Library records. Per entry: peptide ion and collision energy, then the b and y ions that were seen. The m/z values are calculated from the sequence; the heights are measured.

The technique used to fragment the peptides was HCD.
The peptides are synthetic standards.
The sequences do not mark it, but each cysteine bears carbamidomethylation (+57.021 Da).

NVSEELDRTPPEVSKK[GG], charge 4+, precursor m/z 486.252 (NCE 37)
214.119: 52 = b_2, 261.156: 100 = y_1, 301.151: 8 = b_3, 389.251: 62 = y_2, 401.227: 26 = y_6^2+,
424.230: 5 = y_10^3+, 430.193: 6 = b_4, 449.753: 32 = y_7^2+, 476.283: 100 = y_3, 571.278: 6 = b_10^2+,
575.351: 60 = y_4, 578.328: 10 = y_9^2+, 635.841: 26 = y_10^2+, 692.383: 30 = y_11^2+, 704.394: 29 = y_5,
756.904: 32 = y_12^2+, 787.347: 15 = b_7, 801.446: 72 = y_6, 821.426: 9 = y_13^2+, 898.499: 26 = y_7

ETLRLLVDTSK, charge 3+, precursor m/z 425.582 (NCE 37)
147.113: 65 = y_1, 234.145: 100 = y_2, 335.193: 81 = y_3, 450.219: 85 = y_4, 500.283: 15 = b_4,
522.824: 8 = y_9^2+, 549.288: 62 = y_5, 613.367: 8 = b_5, 662.372: 8 = y_6

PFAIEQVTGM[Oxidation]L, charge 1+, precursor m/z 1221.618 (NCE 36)
245.128: 49 = b_2, 279.137: 5 = y_2, 316.166: 100 = b_3, 336.159: 2 = y_3, 429.250: 18 = b_4,
437.206: 2 = y_4, 558.292: 16 = b_5, 686.351: 9 = b_6, 785.419: 2 = b_7

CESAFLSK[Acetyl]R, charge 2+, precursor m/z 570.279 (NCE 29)
175.119: 10 = y_1, 290.081: 39 = b_2, 345.224: 5 = y_2, 346.708: 1 = y_5^2+, 377.113: 21 = b_3,
432.257: 30 = y_3, 448.150: 5 = b_4, 545.341: 40 = y_4, 595.218: 2 = b_5, 692.409: 54 = y_5,
763.446: 29 = y_6, 850.478: 100 = y_7

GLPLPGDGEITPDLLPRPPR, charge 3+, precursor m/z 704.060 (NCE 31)
171.113: 3 = b_2, 175.119: 1 = y_1, 268.166: 25 = b_3, 369.224: 3 = y_3, 381.250: 3 = b_4,
424.777: 13 = y_7^2+, 530.817: 5 = y_9^2+, 581.341: 11 = y_10^2+, 622.378: 2 = y_5, 637.883: 13 = y_11^2+,
702.404: 3 = y_12^2+, 730.915: 26 = y_13^2+, 788.428: 10 = y_14^2+, 816.939: 17 = y_15^2+, 848.547: 5 = y_7,
865.465: 100 = y_16^2+, 922.007: 5 = y_17^2+, 970.534: 7 = y_18^2+, 1060.626: 2 = y_9

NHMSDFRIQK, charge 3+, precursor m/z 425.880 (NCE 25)
147.113: 8 = y_1, 252.109: 17 = b_2, 346.216: 100 = y_5^2+, 383.150: 5 = b_3, 444.693: 5 = b_7^2+,
447.246: 4 = y_7^2+, 501.235: 3 = b_8^2+, 512.766: 24 = y_8^2+, 565.264: 4 = b_9^2+, 581.295: 3 = y_9^2+,
585.209: 27 = b_5, 893.484: 3 = y_7

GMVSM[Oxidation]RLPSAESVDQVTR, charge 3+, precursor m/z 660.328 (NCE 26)
175.119: 4 = y_1, 189.069: 21 = b_2, 276.167: 6 = y_2, 288.138: 9 = b_3, 339.657: 1 = b_6^2+,
359.198: 2 = y_6^2+, 375.170: 4 = b_4, 375.235: 5 = y_3, 396.199: 5 = b_7^2+, 402.714: 4 = y_7^2+,
444.725: 4 = b_8^2+, 488.241: 5 = b_9^2+, 503.294: 12 = y_4, 523.760: 6 = b_10^2+, 588.281: 11 = b_11^2+,
594.796: 23 = y_11^2+, 618.321: 46 = y_5, 631.797: 8 = b_12^2+, 651.338: 9 = y_12^2+, 678.306: 5 = b_6,
681.331: 3 = b_13^2+, 717.389: 21 = y_6, 729.389: 7 = y_13^2+, 791.390: 24 = b_7, 802.907: 13 = y_14^2+,
804.421: 36 = y_7, 846.423: 100 = y_15^2+, 888.443: 6 = b_8, 895.957: 47 = y_16^2+, 933.464: 16 = y_8,
975.475: 4 = b_9, 1004.501: 9 = y_9, 1046.512: 6 = b_10, 1091.533: 7 = y_10, 1175.555: 4 = b_11,
1188.585: 12 = y_11, 1262.587: 1 = b_12

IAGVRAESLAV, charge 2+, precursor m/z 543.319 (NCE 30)
118.086: 66 = y_1, 185.128: 25 = b_2, 189.123: 56 = y_2, 242.150: 15 = b_3, 341.218: 10 = b_4,
392.719: 15 = b_8^2+, 449.261: 7 = b_9^2+, 497.319: 4 = b_5, 697.399: 8 = b_7, 745.420: 6 = y_7,
784.431: 68 = b_8, 897.515: 100 = b_9, 901.510: 29 = y_9, 968.552: 50 = b_10, 972.547: 14 = y_10

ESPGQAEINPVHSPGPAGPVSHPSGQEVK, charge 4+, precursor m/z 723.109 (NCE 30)
147.113: 10 = y_1, 217.082: 3 = b_2, 246.181: 16 = y_2, 372.698: 8 = y_7^2+, 441.227: 3 = y_8^2+,
484.743: 6 = y_9^2+, 499.215: 3 = b_5, 515.267: 7 = y_16^3+, 544.278: 4 = y_17^3+, 560.304: 2 = y_5,
582.804: 9 = y_11^2+, 589.964: 19 = y_18^3+, 611.315: 12 = y_12^2+, 647.336: 6 = y_6, 655.338: 19 = y_20^3+,
693.352: 26 = y_21^3+, 695.360: 15 = y_14^2+, 723.870: 20 = y_15^2+, 731.047: 23 = y_22^3+, 744.389: 58 = y_7,
772.397: 100 = y_16^2+, 774.061: 27 = y_23^3+, 797.740: 63 = y_24^3+, 815.913: 41 = y_17^2+, 840.426: 3 = y_25^3+,
859.433: 19 = y_26^3+, 881.448: 7 = y_8, 884.442: 37 = y_18^2+, 891.784: 21 = y_27^3+, 968.480: 11 = y_9,
982.503: 26 = y_20^2+, 1039.524: 6 = y_21^2+, 1073.519: 4 = b_22^2+, 1096.066: 3 = y_22^2+, 1164.601: 7 = y_11,
1221.622: 7 = y_12, 1543.786: 3 = y_16

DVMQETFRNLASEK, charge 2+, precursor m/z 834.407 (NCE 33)
147.113: 71 = y_1, 215.103: 100 = b_2, 276.155: 33 = y_2, 346.143: 24 = b_3, 363.187: 86 = y_3,
434.225: 48 = y_4, 474.202: 10 = b_4, 547.309: 10 = y_5, 561.256: 10 = b_9^2+, 597.809: 10 = y_10^2+,
603.244: 14 = b_5, 617.798: 10 = b_10^2+, 653.316: 19 = b_11^2+, 661.352: 10 = y_6, 661.839: 33 = y_11^2+,
727.359: 86 = y_12^2+, 776.893: 38 = y_13^2+, 817.453: 19 = y_7, 964.521: 24 = y_8, 1007.461: 19 = b_8,
1065.569: 52 = y_9, 1121.504: 29 = b_9, 1194.611: 67 = y_10, 1234.589: 33 = b_10, 1305.626: 71 = b_11,
1322.670: 48 = y_11, 1392.658: 29 = b_12, 1453.710: 29 = y_12, 1521.700: 33 = b_13

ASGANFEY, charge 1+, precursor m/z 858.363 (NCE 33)
159.076: 23 = b_2, 182.081: 14 = y_1, 216.098: 69 = b_3, 287.135: 80 = b_4, 311.124: 26 = y_2,
401.178: 100 = b_5, 458.192: 37 = y_3, 548.246: 97 = b_6, 677.289: 26 = b_7

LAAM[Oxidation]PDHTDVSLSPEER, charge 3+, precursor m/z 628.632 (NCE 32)
175.119: 19 = y_1, 185.128: 70 = b_2, 256.166: 34 = b_3, 265.632: 30 = y_4^2+, 304.162: 38 = y_2,
309.148: 11 = y_5^2+, 376.673: 2 = b_7^2+, 403.201: 11 = b_4, 433.204: 10 = y_3, 484.711: 14 = b_9^2+,
530.257: 98 = y_4, 534.245: 3 = b_10^2+, 577.761: 5 = b_11^2+, 617.289: 100 = y_5, 635.307: 28 = y_11^2+,
692.821: 5 = y_12^2+, 730.373: 38 = y_6, 741.347: 86 = y_13^2+, 752.340: 10 = b_7, 814.865: 19 = y_14^2+,
817.405: 74 = y_7, 850.383: 38 = y_15^2+, 853.387: 1 = b_8, 885.902: 37 = y_16^2+, 916.473: 26 = y_8,
968.414: 8 = b_9, 1031.500: 25 = y_9, 1067.483: 5 = b_10, 1132.548: 24 = y_10, 1154.515: 7 = b_11,
1269.607: 7 = y_11, 1384.634: 3 = y_12, 1481.687: 9 = y_13

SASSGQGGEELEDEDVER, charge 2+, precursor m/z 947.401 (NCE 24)
159.076: 7 = b_2, 175.119: 14 = y_1, 246.108: 6 = b_3, 304.162: 21 = y_2, 333.140: 5 = b_4,
390.162: 5 = b_5, 403.230: 13 = y_3, 518.221: 24 = b_6, 518.257: 16 = y_4, 575.242: 10 = b_7,
632.263: 5 = b_8, 647.299: 17 = y_5, 688.794: 2 = y_12^2+, 752.824: 16 = y_13^2+, 761.306: 13 = b_9,
762.326: 47 = y_6, 781.334: 27 = y_14^2+, 824.850: 48 = y_15^2+, 868.366: 76 = y_16^2+, 890.349: 16 = b_10,
891.369: 60 = y_7, 903.885: 4 = y_17^2+, 1003.433: 12 = b_11, 1004.453: 47 = y_8, 1132.475: 10 = b_12,
1133.496: 50 = y_9, 1247.502: 4 = b_13, 1262.538: 18 = y_10, 1319.560: 34 = y_11, 1376.581: 100 = y_12,
1491.572: 4 = b_15, 1504.640: 10 = y_13, 1561.661: 18 = y_14, 1590.640: 4 = b_16, 1648.693: 5 = y_15,
1719.683: 3 = b_17, 1735.725: 2 = y_16

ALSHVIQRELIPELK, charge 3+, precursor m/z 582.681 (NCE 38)
147.113: 99 = y_1, 185.128: 31 = b_2, 260.197: 100 = y_2, 272.160: 2 = b_3, 389.239: 6 = y_3,
409.219: 21 = b_4, 453.269: 8 = b_8^2+, 486.292: 76 = y_4, 499.306: 2 = y_8^2+, 508.288: 17 = b_5,
517.791: 69 = b_9^2+, 563.335: 2 = y_9^2+, 574.333: 61 = b_10^2+, 599.376: 7 = y_5, 619.877: 14 = y_10^2+,
621.372: 5 = b_6, 630.875: 21 = b_11^2+, 669.411: 21 = y_11^2+, 679.401: 3 = b_12^2+, 737.941: 3 = y_12^2+,
743.922: 2 = b_13^2+, 781.457: 9 = y_13^2+, 1034.574: 6 = b_9, 1147.658: 14 = b_10, 1238.747: 10 = y_10,
1260.742: 11 = b_11, 1337.815: 5 = y_11, 1486.838: 2 = b_13